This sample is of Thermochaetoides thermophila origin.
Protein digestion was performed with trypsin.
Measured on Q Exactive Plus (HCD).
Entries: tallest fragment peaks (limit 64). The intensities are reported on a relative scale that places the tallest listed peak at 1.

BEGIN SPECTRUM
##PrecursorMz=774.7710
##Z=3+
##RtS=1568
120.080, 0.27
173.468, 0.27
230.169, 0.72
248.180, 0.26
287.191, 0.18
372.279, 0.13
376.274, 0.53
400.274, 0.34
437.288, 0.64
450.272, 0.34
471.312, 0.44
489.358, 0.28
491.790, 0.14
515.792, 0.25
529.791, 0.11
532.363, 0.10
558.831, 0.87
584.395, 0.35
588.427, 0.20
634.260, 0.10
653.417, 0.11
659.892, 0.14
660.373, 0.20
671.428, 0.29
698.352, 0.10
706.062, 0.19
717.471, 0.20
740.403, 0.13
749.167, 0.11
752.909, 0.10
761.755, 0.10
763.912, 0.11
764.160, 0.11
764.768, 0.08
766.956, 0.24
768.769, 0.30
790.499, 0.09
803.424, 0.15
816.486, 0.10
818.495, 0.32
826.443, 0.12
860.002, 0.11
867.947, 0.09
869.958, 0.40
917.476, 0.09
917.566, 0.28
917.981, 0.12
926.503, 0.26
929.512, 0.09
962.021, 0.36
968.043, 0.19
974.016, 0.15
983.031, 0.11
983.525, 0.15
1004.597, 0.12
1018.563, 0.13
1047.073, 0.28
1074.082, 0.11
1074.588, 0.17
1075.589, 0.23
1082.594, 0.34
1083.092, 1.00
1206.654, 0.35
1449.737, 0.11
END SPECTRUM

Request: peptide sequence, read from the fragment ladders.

The 3+ precursor at m/z 774.7710 corresponds to a neutral mass of 2321.291 Da.

y series, reading in from the C-terminus, initial value water plus a proton (19.018):
y1 376.274: +357.256 = K(+229.16)
y2 489.358: +113.084 = L/I
y3 588.427: +99.069 = V
y4 717.471: +129.044 = E
Step from the last y ion to MH+: 1604.83 = an unresolved gap

The b ladder begins at 1.007 (a proton) and is read from the N-terminus:
b1 287.191: +286.184 = G with the terminal +229.16
b2 400.274: +113.083 = L/I
b3 471.312: +71.038 = A
b4 584.395: +113.083 = L/I
b5 671.428: +87.033 = S
b6 818.495: +147.067 = F
b7 917.566: +99.071 = V
b8 1004.597: +87.031 = S
b10 1206.654: +202.057 = a gap that may be D + S (this step gives no order)
b12 1449.737: +243.083 = a gap that may be D + Q, or E + N, or G + W (this step gives no order)

b 1449.737 plus y 717.471 differs from the neutral mass plus two protons by 156.10 = R

That gives [+229.1629]-GLALSFVS<202.057><243.083>REVLK[+229.1629]; these steps do not settle the rest. I and L are not distinguished.

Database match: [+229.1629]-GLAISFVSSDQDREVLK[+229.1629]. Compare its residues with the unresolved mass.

202.057: SD, 202.059 by calculation
243.083: QD, 243.086 by calculation
Peptide mass: 2321.300 Da (calculated).

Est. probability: 99%
Assigned peaks: 558.831 [y7++], 230.169 [cleaved tag], 437.288 [y5++], 376.274 [y1], 471.312 [b3], 869.958 [y13++], 962.021 [y15++], 1206.654 [b10], 584.395 [b4], 400.274 [b2], 818.495 [b6], 768.769 [p-H2O+++], 671.428 [b5], 917.566 [b7], 489.358 [y2], 120.080 [imm(F)], 926.503 [y14++], 717.471 [y4], 588.427 [y3], 287.191 [b1], 974.016 [b16++], 803.424 [b13++], 372.279 [a2], 1018.563 [y16++], 917.981 [y14-NH3++], 826.443 [y12++], 1004.597 [b8], 1449.737 [b12], 653.417 [b5-H2O], 752.909 [y11++], 790.499 [a6], 867.947 [b14++], 917.476 [b15++]